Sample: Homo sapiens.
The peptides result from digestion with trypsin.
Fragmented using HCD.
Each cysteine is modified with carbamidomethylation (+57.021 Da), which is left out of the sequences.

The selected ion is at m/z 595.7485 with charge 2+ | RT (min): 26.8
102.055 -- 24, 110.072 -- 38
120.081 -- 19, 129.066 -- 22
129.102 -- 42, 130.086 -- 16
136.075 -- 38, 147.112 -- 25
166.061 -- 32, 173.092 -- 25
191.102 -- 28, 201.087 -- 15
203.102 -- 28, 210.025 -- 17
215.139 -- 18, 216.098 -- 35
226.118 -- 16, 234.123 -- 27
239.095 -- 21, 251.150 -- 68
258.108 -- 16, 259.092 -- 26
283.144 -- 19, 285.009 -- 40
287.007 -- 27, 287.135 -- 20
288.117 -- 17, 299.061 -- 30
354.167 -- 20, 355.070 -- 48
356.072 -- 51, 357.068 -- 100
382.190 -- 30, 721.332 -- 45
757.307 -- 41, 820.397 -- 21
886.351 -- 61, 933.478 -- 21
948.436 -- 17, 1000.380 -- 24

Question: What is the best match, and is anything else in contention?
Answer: IHMGSCAENTA (confidence 0.99)

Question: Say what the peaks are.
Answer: 191.102 [y2], 251.150 [b2], 382.190 [b3], 757.307 [b7], 886.351 [b8], 173.092 [y2-H2O], 287.135 [y3-H2O], 288.117 [y3-NH3], 102.055 [immonium E], 110.072 [immonium H]

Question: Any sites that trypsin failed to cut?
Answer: Count: 0.

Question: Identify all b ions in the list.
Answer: b2, b3, b7 and b8.